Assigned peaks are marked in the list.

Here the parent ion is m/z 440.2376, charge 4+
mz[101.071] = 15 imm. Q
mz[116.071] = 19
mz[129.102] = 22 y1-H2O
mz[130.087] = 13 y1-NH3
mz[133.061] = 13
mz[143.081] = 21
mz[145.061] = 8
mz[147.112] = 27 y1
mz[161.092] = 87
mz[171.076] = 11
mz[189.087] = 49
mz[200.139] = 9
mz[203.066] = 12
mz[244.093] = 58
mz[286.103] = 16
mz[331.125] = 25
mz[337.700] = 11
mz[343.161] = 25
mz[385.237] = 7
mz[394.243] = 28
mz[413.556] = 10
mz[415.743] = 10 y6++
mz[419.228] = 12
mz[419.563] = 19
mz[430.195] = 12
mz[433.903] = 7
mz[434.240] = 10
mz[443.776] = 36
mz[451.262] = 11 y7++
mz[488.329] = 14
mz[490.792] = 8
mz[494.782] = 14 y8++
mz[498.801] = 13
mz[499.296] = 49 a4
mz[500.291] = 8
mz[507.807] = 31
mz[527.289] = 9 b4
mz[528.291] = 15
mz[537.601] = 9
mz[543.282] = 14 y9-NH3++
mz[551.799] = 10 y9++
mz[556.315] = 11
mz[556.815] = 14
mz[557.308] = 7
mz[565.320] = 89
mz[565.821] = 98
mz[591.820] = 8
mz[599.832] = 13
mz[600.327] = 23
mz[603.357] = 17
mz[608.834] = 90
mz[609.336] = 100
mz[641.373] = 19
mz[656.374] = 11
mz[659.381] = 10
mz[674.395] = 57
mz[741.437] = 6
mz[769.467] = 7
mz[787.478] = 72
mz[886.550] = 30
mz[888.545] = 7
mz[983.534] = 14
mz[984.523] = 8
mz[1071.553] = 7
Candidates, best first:
1. IREQENSALEERRK, good
Elemental formula: C71H124N26O26
Theoretical neutral mass: 1756.9180 Da
Error: +1.9 ppm
Matched intensity: 13%
Bond coverage: 6 of 13
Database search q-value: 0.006
From protein: Carboxyl-terminal protease (Amuc_1631, B2UM07)
Protein's organism: Akkermansia muciniphila
Observed mass: 1756.921 Da
Probable second peptide in the scan: TSDQVLADRGKK/3 at m/z 439.91, with b2 189.087, y4 488.329, y5 603.357, y6 674.395, y7 787.478

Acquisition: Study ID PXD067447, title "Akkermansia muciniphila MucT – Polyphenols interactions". Source species: Akkermansia muciniphila ATCC BAA-835. Experimental condition: strain: MucT (ATCC BAA-835); material: cells; medium: basal medium; treatment: vehicle control; time: 21 h. Digestion protease: trypsin. Instrument = Orbitrap Exploris 480; fragmentation = HCD.